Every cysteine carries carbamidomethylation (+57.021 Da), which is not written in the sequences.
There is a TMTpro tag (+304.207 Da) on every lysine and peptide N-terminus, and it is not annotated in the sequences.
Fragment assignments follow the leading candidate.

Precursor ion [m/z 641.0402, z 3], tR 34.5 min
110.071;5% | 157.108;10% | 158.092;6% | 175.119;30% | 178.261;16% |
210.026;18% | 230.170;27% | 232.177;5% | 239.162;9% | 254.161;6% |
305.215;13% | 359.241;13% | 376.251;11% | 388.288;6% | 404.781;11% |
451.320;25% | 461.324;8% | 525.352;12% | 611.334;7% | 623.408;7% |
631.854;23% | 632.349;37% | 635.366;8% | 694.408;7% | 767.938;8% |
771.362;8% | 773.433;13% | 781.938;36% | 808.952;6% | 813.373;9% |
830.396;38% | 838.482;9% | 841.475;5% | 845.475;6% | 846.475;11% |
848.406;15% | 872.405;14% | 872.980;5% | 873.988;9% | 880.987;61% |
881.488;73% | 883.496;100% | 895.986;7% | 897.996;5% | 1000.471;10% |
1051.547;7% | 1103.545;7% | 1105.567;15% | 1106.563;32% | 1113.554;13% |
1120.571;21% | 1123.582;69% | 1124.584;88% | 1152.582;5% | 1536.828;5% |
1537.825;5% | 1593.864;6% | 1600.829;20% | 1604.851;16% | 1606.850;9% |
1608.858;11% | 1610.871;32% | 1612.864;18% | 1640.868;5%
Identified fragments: 157.11 (y1-H2O); 158.09 (y1-NH3); 175.12 (y1); 305.22 (intact tag); 359.24 (y3); 376.25 (b1); 404.78 (b2(2+)); 461.32 (b3(2+)); 525.35 (b4(2+)); 635.37 (precursor-NH3(3+)); 771.36 (y7); 773.43 (y11(2+)); 781.94 (b9(2+)); 838.48 (b10(2+)); 872.41 (y8); 1000.47 (y9); 1113.55 (y10)
Top hit: AKLQTEN[Ammonia-loss]GELAR - 70%
Measured neutral mass: 1920.099 Da

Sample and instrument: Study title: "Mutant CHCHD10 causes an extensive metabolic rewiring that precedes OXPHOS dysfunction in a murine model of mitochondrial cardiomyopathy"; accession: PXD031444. The sample under study is from Mus musculus. Recorded for this sample: material: heart. The proteins underwent trypsin digestion. MS/MS on Orbitrap Fusion Lumos, fragmentation by HCD.